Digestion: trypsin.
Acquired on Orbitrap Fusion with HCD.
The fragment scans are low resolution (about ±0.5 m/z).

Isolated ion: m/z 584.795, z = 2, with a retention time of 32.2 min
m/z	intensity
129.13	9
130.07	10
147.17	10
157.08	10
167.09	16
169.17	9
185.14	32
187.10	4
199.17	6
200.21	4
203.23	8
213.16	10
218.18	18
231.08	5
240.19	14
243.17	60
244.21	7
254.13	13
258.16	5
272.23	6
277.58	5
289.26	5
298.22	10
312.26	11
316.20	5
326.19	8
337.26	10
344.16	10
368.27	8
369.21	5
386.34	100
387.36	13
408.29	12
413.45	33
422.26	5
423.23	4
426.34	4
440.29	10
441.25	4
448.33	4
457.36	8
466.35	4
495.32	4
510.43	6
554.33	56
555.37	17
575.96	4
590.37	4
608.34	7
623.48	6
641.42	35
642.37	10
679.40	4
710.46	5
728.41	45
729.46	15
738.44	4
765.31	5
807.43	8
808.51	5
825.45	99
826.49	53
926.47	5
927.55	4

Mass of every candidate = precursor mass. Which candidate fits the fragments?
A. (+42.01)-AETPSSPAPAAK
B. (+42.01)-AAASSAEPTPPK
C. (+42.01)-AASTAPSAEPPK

A - (+42.01)-AETPSSPAPAAK. b and y ions that find a matching peak: 15 for A, 6 for B and 4 for C.

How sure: 99%
Ions assigned: 129.13: y1-H2O | 130.07: y1-NH3 | 147.17: y1 | 218.18: y2 | 243.17: b2 | 272.23: y3-NH3 | 289.26: y3 | 312.26: y7-H2O 2+ | 316.20: a3 | 326.19: b3-H2O | 344.16: b3 | 368.27: y4-H2O | 386.34: y4 | 387.36: y4 iso1 | 413.45: y9 2+ | 440.29: y5-NH3 | 441.25: b4 | 457.36: y5 | 554.33: y6 | 555.37: y6 iso1 | 575.96: parent-H2O 2+ | 641.42: y7 | 642.37: y7 iso1 | 710.46: y8-H2O | 728.41: y8 | 729.46: y8 iso1 | 765.31: b8-H2O | 807.43: y9-H2O | 825.45: y9 | 826.49: y9 iso1 | 926.47: y10